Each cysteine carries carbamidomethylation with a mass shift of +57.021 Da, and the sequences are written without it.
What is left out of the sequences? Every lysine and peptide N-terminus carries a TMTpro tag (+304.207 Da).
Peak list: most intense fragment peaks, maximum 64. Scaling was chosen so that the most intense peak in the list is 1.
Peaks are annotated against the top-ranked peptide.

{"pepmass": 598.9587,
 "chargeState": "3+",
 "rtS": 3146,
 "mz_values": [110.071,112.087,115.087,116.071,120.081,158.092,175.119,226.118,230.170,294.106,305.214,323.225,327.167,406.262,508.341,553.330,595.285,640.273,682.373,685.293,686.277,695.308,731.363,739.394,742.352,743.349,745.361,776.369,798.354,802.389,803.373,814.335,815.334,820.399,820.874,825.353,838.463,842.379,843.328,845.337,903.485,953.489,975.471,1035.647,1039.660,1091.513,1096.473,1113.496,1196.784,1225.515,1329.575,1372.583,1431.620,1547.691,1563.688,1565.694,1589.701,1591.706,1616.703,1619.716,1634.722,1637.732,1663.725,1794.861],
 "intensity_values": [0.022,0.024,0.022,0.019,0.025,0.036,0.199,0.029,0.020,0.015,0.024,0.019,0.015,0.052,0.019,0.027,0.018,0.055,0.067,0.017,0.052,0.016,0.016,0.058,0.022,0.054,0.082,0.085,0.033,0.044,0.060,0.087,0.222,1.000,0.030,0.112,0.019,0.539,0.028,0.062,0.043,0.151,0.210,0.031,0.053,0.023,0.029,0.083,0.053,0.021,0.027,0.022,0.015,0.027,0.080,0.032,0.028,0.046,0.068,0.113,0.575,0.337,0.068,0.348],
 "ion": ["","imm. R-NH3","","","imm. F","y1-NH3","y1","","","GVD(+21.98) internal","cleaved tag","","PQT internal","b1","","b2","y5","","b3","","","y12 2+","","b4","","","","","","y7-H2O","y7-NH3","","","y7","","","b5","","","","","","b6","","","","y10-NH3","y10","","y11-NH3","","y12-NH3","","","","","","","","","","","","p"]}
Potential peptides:
1) TFEGVDPQTTSMR plus a sodium ion in place of a proton (+21.982 Da), site not determined (good)
Protein match: Rab GDP dissociation inhibitor alpha (Gdi1, P50398)
Location: 157-169
Taxon: Rattus norvegicus
Measured neutral mass: 1793.854 Da

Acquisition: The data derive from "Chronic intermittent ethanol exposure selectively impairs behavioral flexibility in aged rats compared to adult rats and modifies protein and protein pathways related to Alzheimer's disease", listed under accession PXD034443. Sampled organism(s): Rattus norvegicus. Conditions of this sample: material: hippocampus; time: aged (70 weeks old at start); tmt mix: ethanol gavage and water gavage rats; fraction: 18. Peptides were generated by digestion with trypsin. Acquired on Q Exactive HF.